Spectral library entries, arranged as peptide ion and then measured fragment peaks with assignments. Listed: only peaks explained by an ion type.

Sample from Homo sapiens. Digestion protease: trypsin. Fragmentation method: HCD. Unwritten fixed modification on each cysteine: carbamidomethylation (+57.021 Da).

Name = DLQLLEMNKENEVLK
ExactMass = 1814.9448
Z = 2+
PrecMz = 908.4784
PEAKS
129.1022 [21] y1-H2O
130.0861 [15] y1-NH3
147.1127 [24] y1
201.1232 [81] a2
214.1546 [7] int(LQ-CO)
229.1183 [51] b2
242.1494 [15] int(LQ)
260.1967 [30] y2
339.1676 [9] b3-H2O
357.1765 [100] b3
359.2653 [11] y3
453.2344 [10] b4-NH3
470.2596 [48] b4
602.3516 [12] y5
673.8528 [8] y11^2+
712.3911 [12] b6
730.3887 [9] y12^2+
731.3963 [21] y6
785.9197 [9] y13-NH3^2+
973.5262 [23] y8
1104.5709 [27] y9
1215.6035 [9] y10-H2O
1233.6128 [32] y10
1346.6938 [24] y11
1347.6978 [25] y11 M+1
1459.7653 [14] y12
//
How sure: 99%

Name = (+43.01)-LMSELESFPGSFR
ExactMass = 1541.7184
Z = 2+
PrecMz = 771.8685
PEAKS
104.0534 [35] imm(M)
120.0812 [11] imm(F)
129.1026 [21] a1
157.0975 [34] b1
175.1194 [12] y1
199.0714 [4] int(SE-H2O)
215.1394 [6] int(EL-CO)
217.0825 [7] int(SE)
243.1343 [6] int(EL)
288.1376 [37] b2
330.1669 [5] int(SEL)
357.1591 [25] b3-H2O
375.1705 [7] b3
486.2024 [50] b4-H2O
504.2130 [32] b4
546.2681 [7] y5-NH3
563.2943 [100] y5
617.2970 [23] b5
710.3625 [38] y6
797.3953 [67] y7
926.4382 [76] y8
1039.5217 [63] y9
1168.5592 [7] y10
1255.5979 [37] y11
1386.6312 [5] y12
//
How sure: 99%

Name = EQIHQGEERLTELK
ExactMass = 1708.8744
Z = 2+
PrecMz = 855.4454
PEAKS
110.0716 [41] imm(H)
129.1022 [17] y1-H2O
130.0862 [9] y1-NH3
147.1128 [18] y1
240.0984 [17] b2-H2O
258.1084 [32] b2
260.1972 [20] y2
266.1257 [10] int(HQ)
480.2551 [8] a4
508.2510 [18] b4
618.3007 [8] b5-H2O
636.3091 [14] b5
670.3510 [51] y11^2+
716.8461 [18] b12-H2O^2+
725.8536 [18] b12^2+
782.3937 [30] b13^2+
846.4395 [67] parent-H2O^2+
846.9386 [100] parent-NH3^2+
888.5161 [8] y7
1057.5504 [7] y9-NH3
1074.5751 [44] y9
1184.6176 [7] y10-H2O
1185.6083 [17] y10-NH3
1202.6375 [31] y10
1339.6958 [25] y11
1450.6858 [7] b12
1451.6831 [9] b12 M+1
//
How sure: 99%

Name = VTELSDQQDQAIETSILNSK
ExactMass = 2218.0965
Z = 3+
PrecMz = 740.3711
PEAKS
101.0714 [23] imm(Q)
129.1021 [20] y1-H2O
130.0862 [19] y1-NH3
147.1129 [17] y1
173.1287 [23] a2
183.1126 [17] b2-H2O
201.1235 [19] b2
234.1440 [17] y2
244.0927 [48] int(DQ)
312.1567 [44] b3-H2O
330.1662 [14] b3
348.1865 [51] y3
372.1475 [14] int(DQQ)
443.2543 [14] b4
444.2468 [16] y4-NH3
461.2706 [63] y4
574.3563 [15] y5
661.3853 [21] y6
762.4290 [66] y7
891.4769 [100] y8
1004.5558 [22] y9
1075.5944 [21] y10
//
How sure: 99%